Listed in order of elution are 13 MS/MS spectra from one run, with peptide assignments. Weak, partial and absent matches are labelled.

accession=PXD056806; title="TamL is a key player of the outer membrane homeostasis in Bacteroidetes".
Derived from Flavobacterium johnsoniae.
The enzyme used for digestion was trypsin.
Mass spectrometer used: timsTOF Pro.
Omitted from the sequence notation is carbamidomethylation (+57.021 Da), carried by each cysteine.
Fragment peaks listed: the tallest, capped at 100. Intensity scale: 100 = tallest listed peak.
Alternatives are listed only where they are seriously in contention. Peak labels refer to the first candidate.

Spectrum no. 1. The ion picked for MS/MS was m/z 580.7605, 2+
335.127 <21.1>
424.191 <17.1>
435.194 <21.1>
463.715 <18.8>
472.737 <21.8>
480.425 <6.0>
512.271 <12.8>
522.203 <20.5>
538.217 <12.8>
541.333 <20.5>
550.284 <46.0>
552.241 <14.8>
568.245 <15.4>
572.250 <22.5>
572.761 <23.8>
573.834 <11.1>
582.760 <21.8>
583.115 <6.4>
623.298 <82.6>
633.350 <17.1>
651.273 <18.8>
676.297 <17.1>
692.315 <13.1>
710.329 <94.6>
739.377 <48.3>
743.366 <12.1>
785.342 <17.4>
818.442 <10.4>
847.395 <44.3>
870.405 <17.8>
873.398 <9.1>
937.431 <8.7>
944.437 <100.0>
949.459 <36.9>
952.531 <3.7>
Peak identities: 623.298 [y5], 710.329 [y6 +S], 847.395 [y7 +H], 424.191 [y7^2], 944.437 [y8 +P], 538.217 [b5], 692.315 [y6-18], 463.715 [y8-18^2], 572.250 [precursor-17^2]
Ranked matches:
1. TDPHSPGMYR, probability 0.90
Chemical formula: C49H73N15O16S
Theoretical neutral mass: 1159.5080 Da
Order not shown by the fragments: T1-D2, P6-R10

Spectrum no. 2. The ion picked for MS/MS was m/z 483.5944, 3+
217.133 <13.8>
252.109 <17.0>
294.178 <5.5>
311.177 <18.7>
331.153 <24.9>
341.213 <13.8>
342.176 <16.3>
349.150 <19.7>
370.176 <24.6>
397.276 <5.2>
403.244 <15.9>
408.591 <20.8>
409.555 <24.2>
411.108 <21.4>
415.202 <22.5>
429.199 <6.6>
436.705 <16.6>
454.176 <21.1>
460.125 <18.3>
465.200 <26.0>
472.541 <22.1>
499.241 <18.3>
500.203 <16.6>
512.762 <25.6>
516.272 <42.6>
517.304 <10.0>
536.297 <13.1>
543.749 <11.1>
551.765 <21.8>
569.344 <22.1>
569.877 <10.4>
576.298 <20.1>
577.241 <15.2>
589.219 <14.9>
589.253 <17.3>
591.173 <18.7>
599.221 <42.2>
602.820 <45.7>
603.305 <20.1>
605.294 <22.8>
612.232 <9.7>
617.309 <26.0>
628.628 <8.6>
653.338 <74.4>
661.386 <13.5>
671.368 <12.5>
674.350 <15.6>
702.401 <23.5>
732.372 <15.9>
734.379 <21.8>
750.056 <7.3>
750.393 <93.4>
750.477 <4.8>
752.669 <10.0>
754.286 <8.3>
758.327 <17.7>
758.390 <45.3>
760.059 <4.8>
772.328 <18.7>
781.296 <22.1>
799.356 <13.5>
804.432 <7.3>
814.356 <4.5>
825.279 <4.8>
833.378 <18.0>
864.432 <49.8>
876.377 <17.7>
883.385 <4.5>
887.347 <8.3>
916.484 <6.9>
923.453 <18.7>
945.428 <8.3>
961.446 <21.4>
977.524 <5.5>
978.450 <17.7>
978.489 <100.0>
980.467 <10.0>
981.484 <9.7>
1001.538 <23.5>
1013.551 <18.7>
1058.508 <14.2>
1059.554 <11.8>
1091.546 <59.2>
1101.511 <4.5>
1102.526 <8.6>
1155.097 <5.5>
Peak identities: 516.272 [y5], 653.338 [y6 +H], 750.393 [y7 +P], 864.432 [y8 +N], 978.489 [y9 +N], 1091.546 [y10 +I], 602.820 [y11^2 +I], 732.372 [y7-18], 961.446 [y9-17], 916.484 [b8-17], 217.133 [a2], 342.176 [internal-INN]
Ranked matches:
1. MIIINNPHNPTGK, probability 0.99
Chemical formula: C63H105N19O18S
Theoretical neutral mass: 1447.7606 Da
From protein: Methionine aminotransferase (BKM63_01385, A0A1J7BZ36)
Residues: 157-169
Order not shown by the fragments: M1-I2, N9-K13

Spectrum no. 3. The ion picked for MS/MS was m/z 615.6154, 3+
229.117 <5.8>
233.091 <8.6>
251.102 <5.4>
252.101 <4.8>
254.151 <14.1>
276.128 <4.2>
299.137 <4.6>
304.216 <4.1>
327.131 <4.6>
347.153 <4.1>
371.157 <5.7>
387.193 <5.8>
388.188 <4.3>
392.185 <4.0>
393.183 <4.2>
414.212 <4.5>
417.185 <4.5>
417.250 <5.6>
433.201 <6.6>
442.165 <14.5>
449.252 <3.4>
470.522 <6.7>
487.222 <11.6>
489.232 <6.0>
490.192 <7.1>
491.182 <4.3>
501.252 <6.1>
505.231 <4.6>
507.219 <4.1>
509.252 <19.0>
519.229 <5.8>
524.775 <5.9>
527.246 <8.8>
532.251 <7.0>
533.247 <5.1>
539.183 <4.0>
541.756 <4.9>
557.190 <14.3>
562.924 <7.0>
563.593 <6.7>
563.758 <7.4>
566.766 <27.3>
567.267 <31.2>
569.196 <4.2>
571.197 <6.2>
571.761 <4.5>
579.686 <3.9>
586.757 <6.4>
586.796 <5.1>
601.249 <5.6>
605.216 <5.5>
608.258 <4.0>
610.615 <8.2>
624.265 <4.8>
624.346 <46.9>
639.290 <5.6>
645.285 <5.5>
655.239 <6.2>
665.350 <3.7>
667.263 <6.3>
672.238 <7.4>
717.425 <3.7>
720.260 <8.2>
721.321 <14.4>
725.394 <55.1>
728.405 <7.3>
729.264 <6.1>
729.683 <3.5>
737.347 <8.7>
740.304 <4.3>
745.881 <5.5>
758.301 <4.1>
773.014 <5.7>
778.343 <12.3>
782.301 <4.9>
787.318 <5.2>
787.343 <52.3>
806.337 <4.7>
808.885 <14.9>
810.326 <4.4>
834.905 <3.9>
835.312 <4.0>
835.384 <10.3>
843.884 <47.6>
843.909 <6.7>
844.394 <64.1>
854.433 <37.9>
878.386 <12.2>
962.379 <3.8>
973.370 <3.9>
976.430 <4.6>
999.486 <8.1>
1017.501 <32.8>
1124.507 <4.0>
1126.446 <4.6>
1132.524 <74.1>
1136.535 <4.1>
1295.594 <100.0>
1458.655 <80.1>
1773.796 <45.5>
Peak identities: 624.346 [y5], 725.394 [y6 +T], 854.433 [y7 +E], 1017.501 [y8 +Y], 509.252 [y8^2], 1132.524 [y9 +D], 566.766 [y9^2], 1295.594 [y10 +Y], 1458.655 [y11 +Y], 787.343 [y12^2 +D], 843.884 [y13^2 +L], 562.924 [y13^3], 1773.796 [y14 +S], 449.252 [y3-17], 999.486 [y8-18], 639.290 [y10-18^2], 721.321 [y11-17^2], 778.343 [y12-18^2], 254.151 [b3-18], 810.326 [b7-18], 229.117 [internal-LD], 299.137 [internal-YY-28], 327.131 [internal-YY], 557.190 [internal-DYYD], 567.267 [y9^2 M+1]
Ranked matches:
1. ASLDYYDYETGTYKR, probability 0.99
Chemical formula: C83H117N19O29
Theoretical neutral mass: 1843.8265 Da
From protein: DNA-binding beta-propeller fold protein YncE (SAMN05444388_10112, A0A1M5FMB6)
Residues: 59-73
Order not shown by the fragments: G11-R15

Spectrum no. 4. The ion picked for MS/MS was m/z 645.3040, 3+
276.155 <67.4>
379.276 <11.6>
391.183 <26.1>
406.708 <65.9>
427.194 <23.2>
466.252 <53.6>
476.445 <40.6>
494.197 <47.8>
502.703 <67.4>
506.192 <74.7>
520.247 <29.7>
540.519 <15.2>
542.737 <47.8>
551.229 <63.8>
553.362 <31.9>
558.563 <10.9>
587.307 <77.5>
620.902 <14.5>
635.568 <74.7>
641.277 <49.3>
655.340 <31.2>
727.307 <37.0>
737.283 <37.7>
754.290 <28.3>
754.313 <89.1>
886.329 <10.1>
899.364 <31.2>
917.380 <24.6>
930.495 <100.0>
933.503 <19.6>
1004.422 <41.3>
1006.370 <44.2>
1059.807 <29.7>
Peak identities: 276.155 [y2 +EK], 391.183 [y3 +D], 587.307 [y5 +PV], 930.495 [y8 +PFV], 754.313 [b7], 917.380 [b8 +Y], 1004.422 [b9 +S], 502.703 [b9^2], 551.229 [b10^2 +P], 737.283 [b7-17], 899.364 [b8-18], 494.197 [b9-17^2]
Ranked matches:
1. THENSANYSPFVPVDEK, probability 0.90
Chemical formula: C85H124N22O30
Theoretical neutral mass: 1932.8854 Da
Order not shown by the fragments: T1-N7, F11-V12, P13-V14, E16-K17

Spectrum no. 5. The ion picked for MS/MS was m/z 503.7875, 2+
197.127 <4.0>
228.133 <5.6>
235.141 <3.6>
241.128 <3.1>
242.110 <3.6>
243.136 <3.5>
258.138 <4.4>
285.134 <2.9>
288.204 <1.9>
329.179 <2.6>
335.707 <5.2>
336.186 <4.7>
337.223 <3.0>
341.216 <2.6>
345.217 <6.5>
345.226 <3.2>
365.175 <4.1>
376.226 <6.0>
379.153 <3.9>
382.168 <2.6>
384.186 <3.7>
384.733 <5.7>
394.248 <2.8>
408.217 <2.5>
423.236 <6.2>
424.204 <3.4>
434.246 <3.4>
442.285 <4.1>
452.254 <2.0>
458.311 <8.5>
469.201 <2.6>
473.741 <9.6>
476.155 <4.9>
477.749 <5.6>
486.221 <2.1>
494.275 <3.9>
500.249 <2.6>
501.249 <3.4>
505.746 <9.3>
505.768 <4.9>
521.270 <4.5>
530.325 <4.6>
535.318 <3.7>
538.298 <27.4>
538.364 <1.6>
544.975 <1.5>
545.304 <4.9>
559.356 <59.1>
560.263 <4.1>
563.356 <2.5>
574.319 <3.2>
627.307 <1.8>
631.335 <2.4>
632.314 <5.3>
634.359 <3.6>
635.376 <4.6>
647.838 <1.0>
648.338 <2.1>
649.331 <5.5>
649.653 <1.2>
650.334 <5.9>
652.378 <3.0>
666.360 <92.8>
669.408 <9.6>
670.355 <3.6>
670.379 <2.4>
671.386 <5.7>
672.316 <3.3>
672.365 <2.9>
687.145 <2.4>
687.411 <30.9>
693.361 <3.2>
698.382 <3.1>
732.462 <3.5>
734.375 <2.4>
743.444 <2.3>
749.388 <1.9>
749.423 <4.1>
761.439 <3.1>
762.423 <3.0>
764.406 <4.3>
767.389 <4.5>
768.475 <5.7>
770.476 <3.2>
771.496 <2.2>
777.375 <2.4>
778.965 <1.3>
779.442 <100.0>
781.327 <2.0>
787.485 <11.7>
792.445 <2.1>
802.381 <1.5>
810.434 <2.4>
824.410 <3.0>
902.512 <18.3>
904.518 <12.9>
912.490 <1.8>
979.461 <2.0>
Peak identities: 288.204 [y2 +IR], 538.298 [y4 +SY], 666.360 [y5 +Q], 779.442 [y6 +I], 228.133 [b2 +NI], 341.216 [b3 +I], 434.246 [y3-17], 521.270 [y4-17], 648.338 [y5-18], 649.331 [y5-17], 761.439 [y6-18], 762.423 [y6-17], 452.254 [b4-17]
Ranked matches:
1. NIIQSYIR, probability 0.95
Chemical formula: C45H75N13O13
Theoretical neutral mass: 1005.5607 Da
From protein: DNA polymerase-3 subunit epsilon (SAMN05444388_104127, A0A1M5MCA9)
Residues: 442-449
Order not shown by the fragments: N1-I2, S5-Y6, I7-R8

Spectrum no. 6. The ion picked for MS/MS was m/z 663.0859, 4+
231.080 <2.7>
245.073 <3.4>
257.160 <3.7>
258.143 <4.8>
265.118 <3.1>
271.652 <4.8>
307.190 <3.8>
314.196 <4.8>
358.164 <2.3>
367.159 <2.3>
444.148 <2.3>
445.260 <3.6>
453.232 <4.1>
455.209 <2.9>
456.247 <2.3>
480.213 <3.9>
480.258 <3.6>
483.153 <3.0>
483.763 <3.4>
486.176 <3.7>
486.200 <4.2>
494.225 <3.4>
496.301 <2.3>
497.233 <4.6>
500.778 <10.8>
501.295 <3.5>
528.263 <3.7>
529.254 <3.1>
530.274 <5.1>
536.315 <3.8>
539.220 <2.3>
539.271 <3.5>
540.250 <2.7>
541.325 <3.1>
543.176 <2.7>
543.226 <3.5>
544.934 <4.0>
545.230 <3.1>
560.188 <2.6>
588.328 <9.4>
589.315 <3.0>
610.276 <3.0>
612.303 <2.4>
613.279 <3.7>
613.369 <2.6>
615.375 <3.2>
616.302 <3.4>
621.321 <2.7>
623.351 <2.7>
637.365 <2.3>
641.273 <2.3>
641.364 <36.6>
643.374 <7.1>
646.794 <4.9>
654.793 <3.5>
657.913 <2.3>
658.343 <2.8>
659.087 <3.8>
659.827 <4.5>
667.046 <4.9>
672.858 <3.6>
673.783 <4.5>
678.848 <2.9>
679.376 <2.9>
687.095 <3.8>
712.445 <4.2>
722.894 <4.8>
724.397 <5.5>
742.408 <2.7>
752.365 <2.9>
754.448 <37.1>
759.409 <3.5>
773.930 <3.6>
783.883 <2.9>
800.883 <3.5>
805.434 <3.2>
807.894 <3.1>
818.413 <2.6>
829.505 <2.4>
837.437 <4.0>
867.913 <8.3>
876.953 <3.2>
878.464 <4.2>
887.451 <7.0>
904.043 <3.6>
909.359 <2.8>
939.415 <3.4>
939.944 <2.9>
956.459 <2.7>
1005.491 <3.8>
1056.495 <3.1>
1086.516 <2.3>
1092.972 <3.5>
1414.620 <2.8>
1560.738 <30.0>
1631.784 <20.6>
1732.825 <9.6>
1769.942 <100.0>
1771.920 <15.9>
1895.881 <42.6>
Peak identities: 588.328 [y5], 752.365 [y13^2], 1560.738 [y14 +G], 1631.784 [y15 +A], 1732.825 [y16 +T], 1895.881 [y17 +Y], 271.652 [b5^2], 641.364 [b6 +V], 754.448 [b7 +L], 257.160 [y2-18], 258.143 [y2-17], 807.894 [y15-17^2], 939.944 [y17-17^2], 623.351 [b6-18], 500.778 [b9-18^2], 613.369 [a6], 358.164 [internal-DLE], 456.247 [internal-ENVL]
Ranked matches:
1. LGKENVLYTAGADLEKEDDAEIQK, probability 0.90
Chemical formula: C114H185N29O43
Theoretical neutral mass: 2648.3181 Da
From protein: beta-glucosidase (SAMN05444388_101370, A0A1M5GE14)
Residues: 471-494
Order not shown by the fragments: L1-N5, A12-D19, A20-K24

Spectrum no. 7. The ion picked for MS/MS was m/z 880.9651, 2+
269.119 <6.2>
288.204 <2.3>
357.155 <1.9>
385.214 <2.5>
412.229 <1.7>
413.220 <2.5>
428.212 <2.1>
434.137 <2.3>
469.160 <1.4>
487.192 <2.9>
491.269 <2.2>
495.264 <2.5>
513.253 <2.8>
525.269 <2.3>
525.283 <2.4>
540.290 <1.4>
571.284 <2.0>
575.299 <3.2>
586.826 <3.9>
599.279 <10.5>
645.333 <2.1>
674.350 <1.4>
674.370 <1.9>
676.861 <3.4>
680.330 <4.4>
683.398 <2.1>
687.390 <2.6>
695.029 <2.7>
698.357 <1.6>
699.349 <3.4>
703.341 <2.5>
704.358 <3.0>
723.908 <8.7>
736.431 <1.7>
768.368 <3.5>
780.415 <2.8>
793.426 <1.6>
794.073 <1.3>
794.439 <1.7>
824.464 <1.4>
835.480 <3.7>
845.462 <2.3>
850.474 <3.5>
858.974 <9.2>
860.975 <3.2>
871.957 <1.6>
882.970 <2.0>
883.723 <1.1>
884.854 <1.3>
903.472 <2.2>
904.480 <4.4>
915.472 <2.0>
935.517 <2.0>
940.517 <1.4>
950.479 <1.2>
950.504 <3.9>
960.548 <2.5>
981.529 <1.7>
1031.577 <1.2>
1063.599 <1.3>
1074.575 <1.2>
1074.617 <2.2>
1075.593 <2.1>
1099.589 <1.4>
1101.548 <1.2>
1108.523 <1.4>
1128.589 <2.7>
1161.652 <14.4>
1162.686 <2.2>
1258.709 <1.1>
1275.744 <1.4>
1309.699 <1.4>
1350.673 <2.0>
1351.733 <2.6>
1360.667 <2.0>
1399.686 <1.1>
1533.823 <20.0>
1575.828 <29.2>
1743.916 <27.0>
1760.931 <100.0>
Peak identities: 288.204 [y2 +LR], 835.480 [y7], 950.504 [y8 +D], 1063.599 [y9 +L], 1275.744 [y11 +IV], 723.908 [y13^2 +GN], 599.279 [b6], 1258.709 [y11-17], 793.426 [b8-18], 571.284 [a6], 871.957 [precursor-18^2], 1760.931 [precursor]
Ranked matches:
1. DAQGNIVLDTNGKFLR, probability 0.90
Chemical formula: C76H125N23O25
Theoretical neutral mass: 1759.9217 Da
From protein: TonB-linked outer membrane protein, SusC/RagA family (SAMN05444388_12128, A0A1M5VZ16)
Residues: 835-850
Order not shown by the fragments: D1-Q3, G4-N5, T10-F14, L15-R16

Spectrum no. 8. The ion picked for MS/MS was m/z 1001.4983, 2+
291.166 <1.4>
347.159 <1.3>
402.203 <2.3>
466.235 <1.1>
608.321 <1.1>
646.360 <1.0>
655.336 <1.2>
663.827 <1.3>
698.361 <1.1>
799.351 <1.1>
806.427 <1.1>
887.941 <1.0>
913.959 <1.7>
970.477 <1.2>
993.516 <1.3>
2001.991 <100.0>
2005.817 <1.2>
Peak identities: 291.166 [y3 +SGK], 646.360 [y6 +NLQ], 402.203 [y4-17], 2001.991 [precursor]
Ranked matches:
1. DLYTIAHENGELNLQSGK, probability 0.60

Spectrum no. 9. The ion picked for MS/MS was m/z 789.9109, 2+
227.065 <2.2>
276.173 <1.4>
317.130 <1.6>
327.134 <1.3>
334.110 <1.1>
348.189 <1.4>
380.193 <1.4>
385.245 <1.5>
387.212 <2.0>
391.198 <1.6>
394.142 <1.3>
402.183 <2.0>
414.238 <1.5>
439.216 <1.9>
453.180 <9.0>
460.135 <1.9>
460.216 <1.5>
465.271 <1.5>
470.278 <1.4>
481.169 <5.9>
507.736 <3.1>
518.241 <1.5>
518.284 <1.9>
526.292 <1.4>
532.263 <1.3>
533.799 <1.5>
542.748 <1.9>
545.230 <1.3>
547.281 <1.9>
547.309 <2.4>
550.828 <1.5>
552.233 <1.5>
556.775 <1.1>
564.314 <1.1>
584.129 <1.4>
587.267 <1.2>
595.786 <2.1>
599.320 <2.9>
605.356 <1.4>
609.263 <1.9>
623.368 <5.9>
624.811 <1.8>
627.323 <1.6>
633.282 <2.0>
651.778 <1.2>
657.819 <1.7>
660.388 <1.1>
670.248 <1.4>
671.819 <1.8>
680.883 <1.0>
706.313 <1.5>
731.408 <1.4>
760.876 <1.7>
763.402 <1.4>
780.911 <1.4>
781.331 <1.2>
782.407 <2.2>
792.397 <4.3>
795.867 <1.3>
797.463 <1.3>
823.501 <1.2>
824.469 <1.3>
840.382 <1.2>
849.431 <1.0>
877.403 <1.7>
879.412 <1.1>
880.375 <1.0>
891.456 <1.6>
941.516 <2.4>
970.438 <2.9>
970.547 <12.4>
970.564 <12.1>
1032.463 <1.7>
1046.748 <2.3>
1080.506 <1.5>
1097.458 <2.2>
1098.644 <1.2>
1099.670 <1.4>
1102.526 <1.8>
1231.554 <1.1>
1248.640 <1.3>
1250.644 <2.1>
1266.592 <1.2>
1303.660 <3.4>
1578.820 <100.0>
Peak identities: 547.309 [y5], 660.388 [y6 +L], 970.564 [y9 +PNV], 1098.644 [y10 +K], 623.368 [y11^2 +F], 680.883 [y12^2 +D], 334.110 [b3 +SMD], 481.169 [b4 +F], 609.263 [b5 +K], 706.313 [b6 +P], 460.216 [b8^2 +NV], 595.786 [b11^2 +LSA], 1303.660 [b12 +L], 1102.526 [b10-17], 453.180 [a4], 780.911 [precursor-18^2]
Ranked matches:
1. SMDFKPNVLSALEK, probability 0.99
Chemical formula: C70H115N17O22S
Theoretical neutral mass: 1577.8123 Da
From protein: DUF4403 family protein (SAMN05444388_101247, A0A1M5G568)
Residues: 204-217
Order not shown by the fragments: S1-M2, N7-V8, S10-A11, E13-K14

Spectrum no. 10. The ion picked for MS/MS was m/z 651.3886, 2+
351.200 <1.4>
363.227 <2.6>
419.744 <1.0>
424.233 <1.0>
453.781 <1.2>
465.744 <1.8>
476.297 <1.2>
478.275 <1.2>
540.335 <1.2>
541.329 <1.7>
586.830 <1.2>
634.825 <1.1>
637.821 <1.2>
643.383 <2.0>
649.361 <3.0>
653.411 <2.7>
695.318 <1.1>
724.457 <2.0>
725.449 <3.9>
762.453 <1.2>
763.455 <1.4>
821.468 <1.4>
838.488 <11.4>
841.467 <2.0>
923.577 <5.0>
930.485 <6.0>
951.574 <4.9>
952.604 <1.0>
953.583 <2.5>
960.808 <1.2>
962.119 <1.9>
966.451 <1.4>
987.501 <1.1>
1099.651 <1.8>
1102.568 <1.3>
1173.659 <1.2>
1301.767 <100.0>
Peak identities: 351.200 [y3 +FGK], 649.361 [y6 +ANI], 762.453 [y7 +L], 540.335 [b5], 653.411 [b6 +L], 724.457 [b7 +A], 838.488 [b8 +N], 419.744 [b8^2], 951.574 [b9 +I], 476.297 [b9^2], 424.233 [b4-17], 821.468 [b8-17], 923.577 [a9], 1301.767 [precursor]
Ranked matches:
1. GRLNVLANIFGK, probability 0.90
Chemical formula: C59H100N18O15
Theoretical neutral mass: 1300.7616 Da
Order not shown by the fragments: G1-V5, F10-K12

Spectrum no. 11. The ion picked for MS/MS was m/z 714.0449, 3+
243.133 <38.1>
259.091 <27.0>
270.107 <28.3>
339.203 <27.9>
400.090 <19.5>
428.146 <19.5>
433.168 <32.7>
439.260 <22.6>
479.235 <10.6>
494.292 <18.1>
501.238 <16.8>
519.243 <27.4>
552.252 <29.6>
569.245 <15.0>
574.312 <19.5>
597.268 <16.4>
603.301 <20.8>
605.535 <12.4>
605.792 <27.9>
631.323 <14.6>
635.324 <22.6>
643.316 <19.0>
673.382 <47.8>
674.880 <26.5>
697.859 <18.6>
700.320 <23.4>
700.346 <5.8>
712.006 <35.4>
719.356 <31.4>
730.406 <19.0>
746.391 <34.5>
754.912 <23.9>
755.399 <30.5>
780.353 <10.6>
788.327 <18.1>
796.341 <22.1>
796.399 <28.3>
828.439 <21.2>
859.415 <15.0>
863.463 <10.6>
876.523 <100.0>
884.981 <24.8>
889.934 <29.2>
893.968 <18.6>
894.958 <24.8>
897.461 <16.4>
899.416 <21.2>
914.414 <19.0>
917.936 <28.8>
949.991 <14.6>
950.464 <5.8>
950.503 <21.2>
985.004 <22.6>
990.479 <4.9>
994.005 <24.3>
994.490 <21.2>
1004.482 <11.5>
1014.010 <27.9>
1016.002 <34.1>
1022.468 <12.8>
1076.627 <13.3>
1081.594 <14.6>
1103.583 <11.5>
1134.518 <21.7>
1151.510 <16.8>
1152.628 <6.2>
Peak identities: 876.523 [y7], 1076.627 [y9 +SI], 673.382 [y12^2 +PGD], 754.912 [y13^2 +Y], 828.439 [y14^2 +F], 884.981 [y15^2 +L], 1014.010 [y17^2 +EE], 243.133 [b2 +LE], 1151.510 [b10], 746.391 [y13-17^2], 270.107 [internal-PGD], 519.243 [internal-EELF]
Ranked matches:
1. LEELFYPGDSIPLYLDKK, probability 0.99
Chemical formula: C102H154N20O30
Theoretical neutral mass: 2139.1140 Da
From protein: UvrABC system protein C (uvrC, A5FM03)
Residues: 494-511
Order not shown by the fragments: P7-D9, P12-K18

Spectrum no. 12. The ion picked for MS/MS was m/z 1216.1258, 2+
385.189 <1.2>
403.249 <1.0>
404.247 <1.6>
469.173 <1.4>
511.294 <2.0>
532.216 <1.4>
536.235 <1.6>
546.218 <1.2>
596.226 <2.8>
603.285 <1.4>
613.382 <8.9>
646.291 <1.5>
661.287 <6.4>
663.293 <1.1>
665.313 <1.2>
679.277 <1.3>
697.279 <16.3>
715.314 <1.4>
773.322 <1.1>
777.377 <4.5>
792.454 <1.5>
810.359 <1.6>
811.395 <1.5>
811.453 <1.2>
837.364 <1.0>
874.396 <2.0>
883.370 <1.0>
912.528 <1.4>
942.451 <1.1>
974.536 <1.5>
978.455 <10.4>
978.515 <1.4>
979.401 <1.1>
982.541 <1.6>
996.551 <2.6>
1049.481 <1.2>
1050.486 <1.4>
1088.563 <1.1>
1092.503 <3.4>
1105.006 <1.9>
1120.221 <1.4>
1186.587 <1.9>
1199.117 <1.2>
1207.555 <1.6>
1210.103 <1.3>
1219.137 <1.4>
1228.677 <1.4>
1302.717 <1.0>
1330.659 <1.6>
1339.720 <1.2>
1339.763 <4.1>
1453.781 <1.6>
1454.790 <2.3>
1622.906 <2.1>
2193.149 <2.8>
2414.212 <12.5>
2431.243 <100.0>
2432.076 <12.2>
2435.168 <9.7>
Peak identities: 596.226 [y5], 697.279 [y6 +T], 810.359 [y7 +L], 978.455 [y9 +PA], 1092.503 [y10 +N], 403.249 [b3 +RVF], 613.382 [b5 +PI], 996.551 [b9], 1339.763 [b12 +MVL], 1453.781 [b13 +N], 811.453 [b15^2 +PA], 982.541 [b18^2 +LTQ], 2193.149 [b20 +ND], 679.277 [y6-18], 1088.563 [b20-17^2], 2431.243 [precursor], 1454.790 [b13 M+1]
Ranked matches:
1. RVFPIPTNAMVLNPALTQNDGY, probability 0.90
Chemical formula: C109H171N29O32S
Theoretical neutral mass: 2430.2366 Da
From protein: RagB/SusD domain protein (Fjoh_3126, A5FF76)
Residues: 516-537
Order not shown by the fragments: R1-F3, P4-I5, P6-A9, M10-L12, P14-A15, N19-D20, G21-Y22

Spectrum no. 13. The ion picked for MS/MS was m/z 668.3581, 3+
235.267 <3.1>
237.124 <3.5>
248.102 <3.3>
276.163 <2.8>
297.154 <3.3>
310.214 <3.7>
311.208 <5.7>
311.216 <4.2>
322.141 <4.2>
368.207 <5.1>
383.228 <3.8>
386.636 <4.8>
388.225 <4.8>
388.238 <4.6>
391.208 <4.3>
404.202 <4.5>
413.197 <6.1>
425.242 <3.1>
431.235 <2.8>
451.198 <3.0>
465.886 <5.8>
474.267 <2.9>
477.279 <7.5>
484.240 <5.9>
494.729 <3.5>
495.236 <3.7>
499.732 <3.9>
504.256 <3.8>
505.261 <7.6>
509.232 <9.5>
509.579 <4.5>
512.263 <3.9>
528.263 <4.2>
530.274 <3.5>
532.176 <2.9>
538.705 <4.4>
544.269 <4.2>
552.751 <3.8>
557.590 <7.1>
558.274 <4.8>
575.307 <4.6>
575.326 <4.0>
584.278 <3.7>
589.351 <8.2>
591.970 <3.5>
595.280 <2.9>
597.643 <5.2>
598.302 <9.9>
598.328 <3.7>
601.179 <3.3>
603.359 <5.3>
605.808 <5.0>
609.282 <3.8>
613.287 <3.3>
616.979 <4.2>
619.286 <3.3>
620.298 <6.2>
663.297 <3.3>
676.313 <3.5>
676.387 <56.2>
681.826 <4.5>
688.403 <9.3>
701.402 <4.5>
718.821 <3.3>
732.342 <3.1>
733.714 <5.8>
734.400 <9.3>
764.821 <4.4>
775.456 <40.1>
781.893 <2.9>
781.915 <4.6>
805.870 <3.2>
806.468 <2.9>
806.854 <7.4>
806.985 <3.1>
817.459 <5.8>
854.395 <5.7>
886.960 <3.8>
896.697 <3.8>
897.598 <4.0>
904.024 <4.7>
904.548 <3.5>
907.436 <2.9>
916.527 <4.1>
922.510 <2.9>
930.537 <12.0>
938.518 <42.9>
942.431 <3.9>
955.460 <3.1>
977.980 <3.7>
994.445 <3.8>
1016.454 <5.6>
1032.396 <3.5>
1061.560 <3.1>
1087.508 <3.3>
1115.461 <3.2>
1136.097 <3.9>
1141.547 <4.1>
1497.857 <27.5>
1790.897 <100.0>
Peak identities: 589.351 [y5], 676.387 [y6 +S], 775.456 [y7 +V], 388.225 [y7^2], 938.518 [y8 +Y], 781.915 [y13^2], 1790.897 [y15 +PM], 597.643 [y15^3], 310.214 [b3 +VLP], 886.960 [y15-18^2], 605.808 [b10-18^2], 619.286 [internal-PMKFD]
Ranked matches:
1. VLPMKFDSFYVSLLSEK, probability 0.90
Chemical formula: C95H147N19O26S
Theoretical neutral mass: 2002.0485 Da
Order not shown by the fragments: V1-L2, K5-F9, L13-K17